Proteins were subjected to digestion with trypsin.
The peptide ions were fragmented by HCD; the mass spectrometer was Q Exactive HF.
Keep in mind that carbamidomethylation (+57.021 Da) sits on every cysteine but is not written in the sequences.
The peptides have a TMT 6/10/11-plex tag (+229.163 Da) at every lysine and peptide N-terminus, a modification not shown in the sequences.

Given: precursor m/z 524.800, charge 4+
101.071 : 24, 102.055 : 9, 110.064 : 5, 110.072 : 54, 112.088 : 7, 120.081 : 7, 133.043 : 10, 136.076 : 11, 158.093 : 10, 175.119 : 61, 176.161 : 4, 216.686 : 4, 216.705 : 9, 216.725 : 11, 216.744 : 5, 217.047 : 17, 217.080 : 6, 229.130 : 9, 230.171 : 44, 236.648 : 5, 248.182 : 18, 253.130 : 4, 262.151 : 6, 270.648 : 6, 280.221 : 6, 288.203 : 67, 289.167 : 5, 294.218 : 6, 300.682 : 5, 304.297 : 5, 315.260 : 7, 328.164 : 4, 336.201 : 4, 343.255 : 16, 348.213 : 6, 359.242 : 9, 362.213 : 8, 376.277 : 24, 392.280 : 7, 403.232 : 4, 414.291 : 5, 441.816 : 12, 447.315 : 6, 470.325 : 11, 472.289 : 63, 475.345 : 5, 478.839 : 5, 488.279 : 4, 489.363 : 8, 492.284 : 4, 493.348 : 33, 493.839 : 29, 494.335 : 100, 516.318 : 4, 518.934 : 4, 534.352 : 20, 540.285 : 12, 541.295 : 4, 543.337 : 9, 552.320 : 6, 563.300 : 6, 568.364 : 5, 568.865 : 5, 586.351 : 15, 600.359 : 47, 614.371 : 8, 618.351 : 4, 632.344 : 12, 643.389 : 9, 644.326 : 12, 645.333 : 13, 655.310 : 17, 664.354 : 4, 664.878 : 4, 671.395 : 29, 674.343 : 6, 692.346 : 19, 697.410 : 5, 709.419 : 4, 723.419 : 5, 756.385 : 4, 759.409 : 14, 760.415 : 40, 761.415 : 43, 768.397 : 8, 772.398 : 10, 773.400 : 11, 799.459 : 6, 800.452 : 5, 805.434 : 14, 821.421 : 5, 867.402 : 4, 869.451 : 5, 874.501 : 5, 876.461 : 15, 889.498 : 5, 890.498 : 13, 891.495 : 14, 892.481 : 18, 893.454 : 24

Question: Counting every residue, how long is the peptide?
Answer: 14 residues.

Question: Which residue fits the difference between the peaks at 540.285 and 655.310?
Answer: For a gap of 115.025, the match is aspartate (D), with residue mass 115.027.

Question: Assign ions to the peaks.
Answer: 101.071 immonium Q, 110.072 immonium H, 112.088 immonium R-NH3, 133.043 immonium C(cam), 158.093 y1-NH3, 175.119 y1, 230.171 intact tag, 270.648 y4 2+, 294.218 b1 2+, 328.164 y5 2+, 392.280 b3 2+, 403.232 y3, 441.816 b4 2+, 470.325 b5 2+, 534.352 b6 2+, 540.285 y4, 614.371 b7 2+, 655.310 y5, 768.397 y6, 869.451 y7

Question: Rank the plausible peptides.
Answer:
* KPVVGQCTIDHLDR - 0.99

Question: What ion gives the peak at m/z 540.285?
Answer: m/z 540.285 is assigned as y4, that is, the last 4 residues (HLDR), charge 1+.

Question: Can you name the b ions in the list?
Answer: b1, b3, b4, b5, b6 and b7.